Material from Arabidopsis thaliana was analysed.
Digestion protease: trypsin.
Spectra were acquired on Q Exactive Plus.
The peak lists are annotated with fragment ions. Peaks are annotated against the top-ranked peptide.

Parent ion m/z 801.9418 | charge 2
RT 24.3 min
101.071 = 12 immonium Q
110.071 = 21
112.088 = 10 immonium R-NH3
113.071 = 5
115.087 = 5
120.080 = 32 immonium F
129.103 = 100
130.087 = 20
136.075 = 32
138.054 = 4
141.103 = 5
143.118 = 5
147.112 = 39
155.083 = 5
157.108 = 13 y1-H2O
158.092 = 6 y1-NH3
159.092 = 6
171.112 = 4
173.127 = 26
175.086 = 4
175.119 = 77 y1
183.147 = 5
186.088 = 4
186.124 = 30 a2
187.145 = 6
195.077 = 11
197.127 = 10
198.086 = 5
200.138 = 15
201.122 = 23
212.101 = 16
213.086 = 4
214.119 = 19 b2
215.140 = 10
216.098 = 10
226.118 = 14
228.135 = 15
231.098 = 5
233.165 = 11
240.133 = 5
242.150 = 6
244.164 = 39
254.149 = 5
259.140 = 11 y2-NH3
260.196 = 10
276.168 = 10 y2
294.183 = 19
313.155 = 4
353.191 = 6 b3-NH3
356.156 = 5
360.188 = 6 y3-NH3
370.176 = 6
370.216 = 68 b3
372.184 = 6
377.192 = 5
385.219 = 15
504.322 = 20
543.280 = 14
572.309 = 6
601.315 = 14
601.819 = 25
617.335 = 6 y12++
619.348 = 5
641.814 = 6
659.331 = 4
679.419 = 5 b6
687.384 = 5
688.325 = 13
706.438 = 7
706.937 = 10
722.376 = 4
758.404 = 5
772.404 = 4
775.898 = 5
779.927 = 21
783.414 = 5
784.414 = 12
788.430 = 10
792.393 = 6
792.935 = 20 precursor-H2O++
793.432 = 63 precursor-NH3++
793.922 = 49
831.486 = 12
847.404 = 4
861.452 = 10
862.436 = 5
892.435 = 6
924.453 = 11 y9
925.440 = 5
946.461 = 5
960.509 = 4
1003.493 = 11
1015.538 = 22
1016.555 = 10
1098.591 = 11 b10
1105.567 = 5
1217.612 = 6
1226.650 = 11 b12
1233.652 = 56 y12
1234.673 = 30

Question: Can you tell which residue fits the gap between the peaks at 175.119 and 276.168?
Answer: With a residue mass of 101.048, threonine (T) matches the gap of 101.049.

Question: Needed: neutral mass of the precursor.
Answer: Result 1601.869 Da; calc: (m/z − 1.00728) × 2.

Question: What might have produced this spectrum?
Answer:
- NVRPVLSQGFGATTR - confident, 99%

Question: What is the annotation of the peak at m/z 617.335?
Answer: m/z 617.335 represents y12++, namely the last 12 residues (PVLSQGFGATTR), charge 2+.

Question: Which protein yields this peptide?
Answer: Endochitinase At2g43610 (At2g43610, O22842), residues 228 to 242; number of other genes with the same peptide: 3.